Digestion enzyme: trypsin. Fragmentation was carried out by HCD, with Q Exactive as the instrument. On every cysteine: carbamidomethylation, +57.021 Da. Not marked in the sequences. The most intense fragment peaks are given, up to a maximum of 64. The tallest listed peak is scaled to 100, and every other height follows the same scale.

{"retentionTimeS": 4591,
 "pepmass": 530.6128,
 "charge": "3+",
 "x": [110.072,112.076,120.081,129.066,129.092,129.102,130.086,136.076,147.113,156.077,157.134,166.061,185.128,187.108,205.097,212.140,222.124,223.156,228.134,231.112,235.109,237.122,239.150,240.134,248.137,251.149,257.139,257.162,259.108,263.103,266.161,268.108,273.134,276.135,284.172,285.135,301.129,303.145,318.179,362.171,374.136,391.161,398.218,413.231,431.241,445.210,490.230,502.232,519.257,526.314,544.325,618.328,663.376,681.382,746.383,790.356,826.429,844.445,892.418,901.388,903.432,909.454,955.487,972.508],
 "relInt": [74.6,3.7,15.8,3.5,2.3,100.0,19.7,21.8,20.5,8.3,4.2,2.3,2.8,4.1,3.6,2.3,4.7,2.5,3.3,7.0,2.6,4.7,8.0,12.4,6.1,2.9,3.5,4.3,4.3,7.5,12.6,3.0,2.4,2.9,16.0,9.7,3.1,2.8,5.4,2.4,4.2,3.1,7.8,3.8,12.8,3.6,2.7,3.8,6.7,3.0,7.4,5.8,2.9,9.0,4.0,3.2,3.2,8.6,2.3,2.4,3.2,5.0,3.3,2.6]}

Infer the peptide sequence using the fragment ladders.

Precursor m/z = 530.6128, charge = 3+, neutral mass = 1588.817 Da.

From the C-terminus, the y series, with water plus one proton (19.018) as its origin:
y1 147.113: +128.095 = K
y2 284.172: +137.059 = H
y3 431.241: +147.069 = F
y4 544.325: +113.084 = L/I
y5 681.382: +137.057 = H
y6 844.445: +163.063 = Y
y7 972.508: +128.063 = Q
From: last y ion; to: whole peptide (MH+); difference: 617.32 = an open gap

From a start of one proton (1.007), the b ions read from the N-terminal end:
b2 257.162: +256.155 = a gap (could be K + Q, in either order)
b4 519.257: +262.095 = a gap (could be D + F, or M + M, in either order)
b5 618.328: +99.071 = V
b6 746.383: +128.055 = Q
b7 909.454: +163.071 = Y

These steps get as far as [256.155 Da][262.095 Da]VQYHLFHK, leaving the gaps open. I and L are not distinguished.

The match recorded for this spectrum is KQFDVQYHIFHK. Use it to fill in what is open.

256.155 = KQ (calculated 256.154)
262.095 = FD (calculated 262.095)
Peptide mass: 1588.815 Da (calculated).

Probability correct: 0.99
Assignments: y1-H2O = 129.102, imm(H) = 110.072, imm(Y) = 136.076, y1 = 147.113, y1-NH3 = 130.086, y2 = 284.172, b2-H2O++ = 120.081, y3 = 431.241, y2-H2O = 266.161, b2-NH3 = 240.134, internal FH = 285.135, y5 = 681.382, y6 = 844.445, b2-H2O = 239.150, internal HIF = 398.218, internal FD = 263.103, y4 = 544.325, b4 = 519.257, internal QF-CO = 248.137, b5 = 618.328, b7 = 909.454, b2 = 257.162, b6 = 746.383, b4-NH3 = 502.232, y3-H2O = 413.231, internal FH-CO = 257.139, internal VQ = 228.134, y7-NH3 = 955.487, internal QFD = 391.161, internal YH = 301.129, y4-H2O = 526.314, internal HI = 251.149, internal QF = 276.135, internal QFDV = 490.230, internal FD-CO = 235.109, y7 = 972.508, internal HI-CO = 223.156, internal YH-CO = 273.134, internal FDV = 362.171, b7-NH3 = 892.418